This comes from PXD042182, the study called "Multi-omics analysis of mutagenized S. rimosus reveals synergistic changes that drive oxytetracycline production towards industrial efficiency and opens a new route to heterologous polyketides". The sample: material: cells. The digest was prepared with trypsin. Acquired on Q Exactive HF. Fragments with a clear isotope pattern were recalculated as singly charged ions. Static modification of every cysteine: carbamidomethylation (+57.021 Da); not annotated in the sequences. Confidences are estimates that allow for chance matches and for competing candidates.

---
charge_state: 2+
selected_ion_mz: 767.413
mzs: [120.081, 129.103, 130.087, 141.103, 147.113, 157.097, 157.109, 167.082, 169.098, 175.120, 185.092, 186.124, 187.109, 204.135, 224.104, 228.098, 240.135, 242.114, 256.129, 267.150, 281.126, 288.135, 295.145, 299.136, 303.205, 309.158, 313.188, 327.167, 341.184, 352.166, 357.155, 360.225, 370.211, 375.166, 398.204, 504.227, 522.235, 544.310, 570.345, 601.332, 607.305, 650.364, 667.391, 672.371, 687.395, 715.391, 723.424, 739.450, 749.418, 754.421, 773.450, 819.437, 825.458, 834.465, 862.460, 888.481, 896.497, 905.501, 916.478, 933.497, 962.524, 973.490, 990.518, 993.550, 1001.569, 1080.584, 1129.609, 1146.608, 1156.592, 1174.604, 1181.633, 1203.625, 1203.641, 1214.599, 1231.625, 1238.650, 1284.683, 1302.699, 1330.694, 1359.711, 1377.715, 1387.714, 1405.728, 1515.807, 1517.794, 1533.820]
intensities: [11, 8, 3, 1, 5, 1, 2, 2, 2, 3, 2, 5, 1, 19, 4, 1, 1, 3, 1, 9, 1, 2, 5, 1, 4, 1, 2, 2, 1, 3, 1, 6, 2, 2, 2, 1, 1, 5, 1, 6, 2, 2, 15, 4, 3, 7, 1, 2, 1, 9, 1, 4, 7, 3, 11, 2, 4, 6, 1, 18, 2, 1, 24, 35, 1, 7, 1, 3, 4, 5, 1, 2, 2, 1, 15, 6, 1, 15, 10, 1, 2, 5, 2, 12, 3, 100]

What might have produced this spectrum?
#1 RPGGSFIFAGPSGVGK: secure

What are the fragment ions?
precursor = 1533.820; b10 = 990.518; y2 = 204.135; b9 = 933.497; b13 = 1231.625; a14 = 1302.699; imm(F) = 120.081; b8 = 862.460; b14 = 1330.694; y1-H2O = 129.103; b7 = 715.391; y7 = 601.332; y4 = 360.225; a9 = 905.501; y1 = 147.113; b12 = 1174.604; y6 = 544.310; y2-H2O = 186.124; b15 = 1387.714; internal-GPS-H2O = 224.104; b12-H2O = 1156.592; y9 = 819.437; y8 = 672.371; y3 = 303.205; a8 = 834.465; a12 = 1146.608; y1-NH3 = 130.087; a7 = 687.395; internal-GPS = 242.114; a10 = 962.524; a13 = 1203.625; y15 = 1377.715; b13-H2O(2+) = 607.305; internal-PSGVG = 398.204; y2-NH3 = 187.109; b13-NH3 = 1214.599; internal-PGGS = 299.136; y15-H2O = 1359.711; b10-NH3 = 973.490; b9-NH3 = 916.478; internal-PSGV = 341.184

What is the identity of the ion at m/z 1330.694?
m/z 1330.694 is b14: the first 14 residues (RPGGSFIFAGPSGV), charge 1+.

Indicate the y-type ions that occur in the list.
y1, y2, y3, y4, y6, y7, y8, y9 and y15.

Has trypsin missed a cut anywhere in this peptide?
No missed sites.

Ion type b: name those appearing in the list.
b7, b8, b9, b10, b12, b13, b14 and b15.